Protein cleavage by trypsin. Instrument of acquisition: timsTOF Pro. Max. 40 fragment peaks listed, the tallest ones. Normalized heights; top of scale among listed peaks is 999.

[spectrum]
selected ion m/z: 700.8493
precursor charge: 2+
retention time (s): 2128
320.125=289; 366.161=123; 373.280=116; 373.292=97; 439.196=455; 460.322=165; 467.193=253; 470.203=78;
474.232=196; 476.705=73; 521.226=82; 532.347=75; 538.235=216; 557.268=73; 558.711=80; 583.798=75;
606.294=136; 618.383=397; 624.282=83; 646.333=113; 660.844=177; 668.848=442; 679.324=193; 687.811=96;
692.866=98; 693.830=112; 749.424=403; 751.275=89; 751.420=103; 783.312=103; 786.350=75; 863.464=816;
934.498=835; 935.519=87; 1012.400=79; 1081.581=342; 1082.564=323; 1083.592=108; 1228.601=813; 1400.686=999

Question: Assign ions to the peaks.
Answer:
- y3 +LIK, 373.280
- y4 +S, 460.322
- y6 +SA, 618.383
- y7 +M, 749.424
- y8 +N, 863.464
- y9 +A, 934.498
- y10 +F, 1081.581
- y11 +M(ox), 1228.601
- b3 +TAM(ox), 320.125
- b4 +F, 467.193
- b5 +A, 538.235
- b7 +NM, 783.312
- y11-NH3 2+, 606.294
- b5-CH4SO, 474.232
- p-CH4SO 2+, 668.848
- p, 1400.686

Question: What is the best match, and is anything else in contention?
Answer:
1. TAM(ox)FANMSASLIK	very strong, 99%

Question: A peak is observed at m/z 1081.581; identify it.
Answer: Ion: y10. m/z: 1081.581. Corresponds to the last 10 residues (FANMSASLIK), charge 1+.

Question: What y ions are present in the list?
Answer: y3, y4, y6, y7, y8, y9, y10 and y11.

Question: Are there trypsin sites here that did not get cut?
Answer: No missed cleavages.

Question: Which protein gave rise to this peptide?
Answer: Large ribosomal subunit protein bL17 (rplQ, B8H4G0), residues 18 to 30.